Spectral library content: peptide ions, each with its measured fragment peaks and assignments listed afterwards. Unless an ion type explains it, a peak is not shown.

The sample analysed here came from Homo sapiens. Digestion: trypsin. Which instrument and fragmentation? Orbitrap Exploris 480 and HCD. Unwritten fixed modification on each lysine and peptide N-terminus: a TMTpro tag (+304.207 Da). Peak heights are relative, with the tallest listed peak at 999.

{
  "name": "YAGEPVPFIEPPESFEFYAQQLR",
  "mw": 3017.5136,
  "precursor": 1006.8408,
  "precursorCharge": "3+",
  "mz_values": [120.081,175.119,288.203,305.215,468.278,539.314,596.335,697.384,725.380,778.421,806.389,806.897,822.431,921.498,925.490,1611.790,1612.786],
  "intensity_values": [343,350,171,346,231,281,183,215,999,184,167,204,209,741,194,284,394],
  "label": ["imm(F)","y1","y2","tag ion","b1","b2","b3","a4","b4","y6","y13^2","y13^2+i","b5","b6","y7","y13","y13+i"]
}
Match confidence: 0.99